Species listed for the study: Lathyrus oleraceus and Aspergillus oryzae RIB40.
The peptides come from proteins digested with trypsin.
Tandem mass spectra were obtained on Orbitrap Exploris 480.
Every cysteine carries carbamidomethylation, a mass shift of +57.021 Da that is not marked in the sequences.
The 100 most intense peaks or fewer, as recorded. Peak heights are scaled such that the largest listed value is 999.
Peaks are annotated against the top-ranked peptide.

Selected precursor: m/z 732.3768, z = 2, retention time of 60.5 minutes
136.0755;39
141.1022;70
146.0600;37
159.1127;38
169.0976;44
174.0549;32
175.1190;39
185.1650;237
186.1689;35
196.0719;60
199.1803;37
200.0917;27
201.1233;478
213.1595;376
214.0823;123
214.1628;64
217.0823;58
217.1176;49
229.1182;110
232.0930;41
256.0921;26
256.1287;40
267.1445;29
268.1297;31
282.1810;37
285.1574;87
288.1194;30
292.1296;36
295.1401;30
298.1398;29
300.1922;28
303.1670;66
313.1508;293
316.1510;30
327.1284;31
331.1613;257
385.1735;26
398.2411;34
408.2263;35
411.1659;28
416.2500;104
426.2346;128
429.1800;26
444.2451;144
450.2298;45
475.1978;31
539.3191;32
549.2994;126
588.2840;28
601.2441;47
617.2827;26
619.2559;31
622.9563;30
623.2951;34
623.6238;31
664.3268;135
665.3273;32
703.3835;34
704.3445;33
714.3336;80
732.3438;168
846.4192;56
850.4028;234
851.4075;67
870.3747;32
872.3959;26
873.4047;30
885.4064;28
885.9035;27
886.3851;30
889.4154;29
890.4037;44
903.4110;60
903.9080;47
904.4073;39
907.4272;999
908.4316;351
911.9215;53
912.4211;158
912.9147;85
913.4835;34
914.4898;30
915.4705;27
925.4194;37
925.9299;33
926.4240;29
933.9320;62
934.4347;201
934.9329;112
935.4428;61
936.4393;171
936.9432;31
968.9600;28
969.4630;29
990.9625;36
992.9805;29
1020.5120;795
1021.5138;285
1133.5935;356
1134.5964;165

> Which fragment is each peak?
* 175.1190 = y1
* 450.2298 = y4
* 549.2994 = y5
* 664.3268 = y6
* 850.4028 = y7
* 907.4272 = y8
* 1020.5120 = y9
* 1133.5935 = y10
* 232.0930 = b3
* 331.1613 = b4
* 444.2451 = b5
* 889.4154 = y8-H2O
* 890.4037 = y8-NH3
* 214.0823 = b3-H2O
* 313.1508 = b4-H2O
* 426.2346 = b5-H2O
* 539.3191 = b6-H2O
* 303.1670 = a4
* 416.2500 = a5
* 185.1650 = VI-CO internal
* 213.1595 = VI internal
* 282.1810 = SVI-H2O internal
* 300.1922 = SVI internal
* 186.1689 = VI-CO internal isotope
* 214.1628 = VI internal isotope
* 665.3273 = y6 isotope
* 851.4075 = y7 isotope
* 908.4316 = y8 isotope
* 1021.5138 = y9 isotope
* 1134.5964 = y10 isotope

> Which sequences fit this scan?
* GSSVIIGWDVSSTR, almost certain

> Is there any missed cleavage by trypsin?
There are none.

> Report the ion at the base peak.
The signal at m/z 907.4272 corresponds to y8, namely the last 8 residues (GWDVSSTR), charge 1+.

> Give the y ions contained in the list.
y1, y4, y5, y6, y7, y8, y9 and y10.